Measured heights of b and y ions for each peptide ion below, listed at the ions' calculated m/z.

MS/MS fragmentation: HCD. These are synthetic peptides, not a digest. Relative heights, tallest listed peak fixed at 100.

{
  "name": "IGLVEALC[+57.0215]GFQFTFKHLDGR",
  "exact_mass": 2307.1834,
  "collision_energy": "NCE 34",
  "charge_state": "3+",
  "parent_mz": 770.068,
  "mz": [171.1128, 175.1190, 232.1404, 284.1969, 383.2653, 487.2643, 512.3079, 806.8881, 863.4301, 913.4811],
  "intensity": [22.7, 66.6, 8.1, 14.0, 100.0, 98.2, 89.9, 23.8, 12.3, 14.2],
  "label": ["b2", "y1", "y2", "b3", "b4", "y8++", "b5", "y13++", "y14++", "b9"]
}

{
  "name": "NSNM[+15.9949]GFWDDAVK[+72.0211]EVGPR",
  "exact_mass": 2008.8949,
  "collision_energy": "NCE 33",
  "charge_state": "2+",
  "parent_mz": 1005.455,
  "mz": [175.1190, 202.0822, 272.1717, 316.1252, 329.1932, 428.2616, 463.1606, 520.1820, 557.3042, 667.2504, 757.4203, 856.4887, 927.5258, 1042.5527, 1157.5797, 1343.6591, 1490.7274, 1547.7489, 1694.7843],
  "intensity": [10.3, 20.9, 9.3, 10.3, 44.3, 24.1, 10.4, 2.1, 26.5, 4.1, 41.8, 26.5, 38.2, 43.3, 77.7, 100.0, 22.1, 43.7, 3.1],
  "label": ["y1", "b2", "y2", "b3", "y3", "y4", "b4", "b5", "y5", "b6", "y6", "y7", "y8", "y9", "y10", "y11", "y12", "y13", "y14"]
}

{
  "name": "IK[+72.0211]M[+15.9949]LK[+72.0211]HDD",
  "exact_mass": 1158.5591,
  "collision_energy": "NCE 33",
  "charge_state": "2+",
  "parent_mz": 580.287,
  "mz": [134.0448, 249.0717, 314.2074, 386.1306, 456.2546, 461.2428, 513.7681, 523.7448, 574.3269, 586.2467, 699.3308, 774.4430, 846.3662, 1046.4823],
  "intensity": [1.6, 6.9, 68.5, 100.0, 2.9, 35.2, 4.3, 33.0, 4.6, 38.8, 34.2, 4.0, 76.1, 48.8],
  "label": ["y1", "y2", "b2", "y3", "b6++", "b3", "b7++", "y7++", "b4", "y4", "y5", "b5", "y6", "y7"]
}

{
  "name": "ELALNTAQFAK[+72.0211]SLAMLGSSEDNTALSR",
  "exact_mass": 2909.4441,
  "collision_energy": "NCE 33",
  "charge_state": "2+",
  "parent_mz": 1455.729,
  "mz": [175.1190, 243.1339, 262.1510, 314.1711, 375.2350, 427.2551, 446.2722, 661.3628, 776.3897, 905.4323, 992.4644, 1079.4963, 1136.5178, 1249.6019, 1380.6423, 1451.6794, 1564.7635, 1651.7955, 1851.9116],
  "intensity": [48.3, 34.0, 30.1, 43.7, 10.1, 12.9, 25.8, 99.1, 21.6, 13.8, 13.6, 25.6, 100.0, 59.2, 61.3, 53.8, 28.7, 35.9, 14.2],
  "label": ["y1", "b2", "y2", "b3", "y3", "b4", "y4", "y6", "y7", "y8", "y9", "y10", "y11", "y12", "y13", "y14", "y15", "y16", "y17"]
}

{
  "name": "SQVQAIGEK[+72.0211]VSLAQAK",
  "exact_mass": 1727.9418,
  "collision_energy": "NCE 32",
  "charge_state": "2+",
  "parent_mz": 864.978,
  "mz": [147.1128, 216.0979, 218.1499, 315.1663, 346.2085, 417.2456, 514.2620, 523.2980, 530.3297, 617.3617, 627.3461, 716.4301, 813.4101, 821.4622, 916.5462, 1045.5887, 1102.6102, 1215.6943, 1286.7314, 1414.7900],
  "intensity": [76.9, 100.0, 19.0, 23.4, 12.8, 17.0, 44.8, 2.7, 24.4, 14.6, 11.0, 1.8, 13.0, 19.0, 6.8, 5.5, 20.3, 21.8, 9.1, 1.4],
  "label": ["y1", "b2", "y2", "b3", "y3", "y4", "b5", "y9++", "y5", "y6", "b6", "y7", "b8", "y15++", "y8", "y9", "y10", "y11", "y12", "y13"]
}

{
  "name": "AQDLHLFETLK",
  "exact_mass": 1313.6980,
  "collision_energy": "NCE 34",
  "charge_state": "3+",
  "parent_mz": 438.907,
  "mz": [147.1128, 200.1030, 260.1969, 315.1299, 361.2445, 428.2140, 444.2529, 490.2871, 500.7949, 558.3084, 565.2729, 637.3555, 750.4396, 887.4985],
  "intensity": [100.0, 16.1, 40.6, 4.1, 24.4, 4.0, 45.3, 14.4, 5.5, 6.9, 6.8, 45.6, 48.3, 17.3],
  "label": ["y1", "b2", "y2", "b3", "y3", "b4", "y7++", "y4", "y8++", "y9++", "b5", "y5", "y6", "y7"]
}

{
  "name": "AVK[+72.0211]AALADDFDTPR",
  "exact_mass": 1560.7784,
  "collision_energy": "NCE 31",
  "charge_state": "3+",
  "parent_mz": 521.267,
  "mz": [171.1128, 175.1190, 257.1552, 272.1717, 313.6972, 318.1610, 349.2158, 371.2289, 373.2194, 464.2427, 488.2463, 513.3031, 525.2485, 560.7671, 596.2856, 626.3872, 635.3148, 694.3406, 696.3437, 697.4243, 750.3417, 865.3687, 936.4058, 1049.4899],
  "intensity": [43.7, 51.5, 2.0, 48.2, 6.5, 14.5, 1.7, 36.6, 59.9, 2.4, 100.0, 68.2, 2.8, 5.9, 1.2, 14.1, 36.9, 3.2, 68.9, 4.1, 34.9, 33.4, 3.2, 3.7],
  "label": ["b2", "y1", "b5++", "y2", "b6++", "y5++", "b7++", "b3", "y3", "b9++", "y4", "b5", "y9++", "y10++", "y11++", "b6", "y5", "b13++", "y12++", "b7", "y6", "y7", "y8", "y9"]
}

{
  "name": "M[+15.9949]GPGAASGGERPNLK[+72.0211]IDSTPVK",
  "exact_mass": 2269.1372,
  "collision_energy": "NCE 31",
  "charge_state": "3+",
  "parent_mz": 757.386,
  "mz": [147.1128, 205.0641, 246.1812, 302.1169, 343.2340, 359.1384, 430.1755, 444.2816, 494.2193, 501.2126, 531.3137, 645.2661, 646.3406, 656.3091, 720.4145, 756.3672, 759.4247, 812.9092, 813.4465, 841.9572, 885.4733, 920.9918, 956.5104, 959.5408, 985.0211, 987.4313, 1033.5475, 1062.0582, 1927.9178],
  "intensity": [100.0, 22.3, 8.0, 14.9, 54.5, 12.7, 47.5, 4.8, 2.4, 19.9, 32.8, 5.1, 29.5, 15.7, 5.7, 2.0, 6.6, 8.9, 7.1, 26.2, 65.2, 66.5, 13.1, 6.1, 41.7, 4.4, 54.4, 17.0, 2.9],
  "label": ["y1", "b2", "y2", "b3", "y3", "b4", "b5", "y4", "b11++", "b6", "y5", "b8", "y6", "b14++", "y12++", "b15++", "y7", "b16++", "y14++", "y15++", "y16++", "y17++", "y18++", "y8", "y19++", "b11", "y20++", "y21++", "b19"]
}

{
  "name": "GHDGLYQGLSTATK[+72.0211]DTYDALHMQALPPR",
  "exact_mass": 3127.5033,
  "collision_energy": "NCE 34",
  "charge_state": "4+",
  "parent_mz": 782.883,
  "mz": [175.1190, 195.0876, 272.1717, 310.1146, 369.2245, 414.6854, 471.2274, 475.2555, 480.2201, 482.3085, 531.7975, 553.3456, 565.2673, 567.3160, 624.8295, 643.2834, 681.4042, 706.3612, 756.8850, 771.3420, 812.4447, 814.3985, 828.3635, 914.4565, 941.4476, 949.5037, 964.9803, 1000.4989, 1028.4796, 1051.0228, 1062.5876, 1094.5388, 1129.5272, 1133.6248, 1224.5604, 1248.6517, 1301.6121, 1411.7151, 1627.7897],
  "intensity": [48.9, 13.2, 15.0, 4.5, 100.0, 7.3, 8.4, 9.0, 17.5, 17.2, 5.0, 15.0, 5.2, 6.9, 8.3, 22.9, 23.2, 43.4, 22.1, 12.1, 31.2, 27.2, 42.4, 22.7, 28.3, 51.8, 10.9, 7.8, 11.9, 7.8, 19.8, 8.6, 8.6, 14.4, 51.2, 13.0, 5.8, 16.6, 9.6],
  "label": ["y1", "b2", "y2", "b3", "y3", "b8++", "b9++", "y8++", "b5", "y4", "y9++", "y5", "b11++", "y10++", "y11++", "b6", "y6", "y12++", "y13++", "b7", "y7", "y14++", "b8", "y15++", "b9", "y8", "y16++", "y17++", "b10", "y18++", "y9", "y19++", "b11", "y10", "b22++", "y11", "b13", "y12", "y14"]
}

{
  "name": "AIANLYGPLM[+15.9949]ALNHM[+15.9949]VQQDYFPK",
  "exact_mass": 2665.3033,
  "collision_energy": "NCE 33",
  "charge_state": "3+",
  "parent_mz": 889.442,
  "mz": [147.1128, 185.1284, 244.1656, 256.1656, 370.2085, 391.2340, 483.2926, 554.2973, 654.8057, 669.3243, 797.3828, 803.8878, 877.4055, 925.4414, 982.4739, 999.5004, 1010.9846, 1024.5098, 1092.5162, 1149.0583, 1171.5452, 1308.6041, 1422.6471, 1535.7311, 1606.7682],
  "intensity": [17.3, 56.5, 100.0, 15.1, 28.7, 21.0, 22.7, 18.6, 3.7, 7.0, 4.6, 2.2, 5.6, 6.9, 6.3, 3.3, 16.9, 5.3, 11.1, 3.1, 6.2, 6.4, 6.6, 2.7, 3.9],
  "label": ["y1", "b2", "y2", "b3", "b4", "y3", "b5", "y4", "y10++", "y5", "y6", "y13++", "y14++", "y7", "y16++", "b18++", "y17++", "y8", "y18++", "y19++", "y9", "y10", "y11", "y12", "y13"]
}

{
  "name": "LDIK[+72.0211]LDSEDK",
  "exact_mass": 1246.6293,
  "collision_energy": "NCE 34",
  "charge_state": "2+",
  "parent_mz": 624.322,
  "mz": [147.1128, 229.1183, 262.1397, 342.2024, 391.1823, 429.2344, 453.7244, 478.2144, 510.2664, 542.3184, 593.2413, 706.3254, 857.4615, 906.4415, 1019.5255, 1134.5525],
  "intensity": [16.1, 49.6, 29.0, 7.7, 4.6, 24.0, 9.8, 42.2, 15.6, 9.1, 44.6, 100.0, 1.4, 95.0, 39.7, 35.4],
  "label": ["y1", "b2", "y2", "b3", "y3", "b7++", "y7++", "y4", "y8++", "b4", "y5", "y6", "b7", "y7", "y8", "y9"]
}